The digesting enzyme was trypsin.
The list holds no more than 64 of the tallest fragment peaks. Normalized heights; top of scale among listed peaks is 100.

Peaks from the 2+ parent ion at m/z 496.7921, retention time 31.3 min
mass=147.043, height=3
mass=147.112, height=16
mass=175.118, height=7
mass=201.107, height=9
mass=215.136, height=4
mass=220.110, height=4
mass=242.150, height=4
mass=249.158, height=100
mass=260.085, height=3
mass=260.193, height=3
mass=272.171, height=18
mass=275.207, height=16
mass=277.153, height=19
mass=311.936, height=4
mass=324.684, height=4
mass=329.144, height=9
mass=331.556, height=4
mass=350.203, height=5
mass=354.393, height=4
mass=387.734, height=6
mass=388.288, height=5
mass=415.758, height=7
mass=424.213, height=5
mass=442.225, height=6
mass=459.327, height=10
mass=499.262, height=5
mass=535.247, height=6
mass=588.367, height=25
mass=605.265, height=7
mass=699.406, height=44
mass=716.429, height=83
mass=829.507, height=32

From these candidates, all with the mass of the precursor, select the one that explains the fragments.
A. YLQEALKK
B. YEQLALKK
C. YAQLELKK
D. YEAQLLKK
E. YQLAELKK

A, peptide YLQEALKK.

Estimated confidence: 0.99
Peak identities: 147.112 y1, 242.150 internal-LQ, 249.158 a2, 275.207 y2, 277.153 b2, 329.144 internal-QEA, 350.203 y6-NH3++, 388.288 y3, 442.225 internal-LQEA, 459.327 y4, 588.367 y5, 699.406 y6-NH3, 716.429 y6, 829.507 y7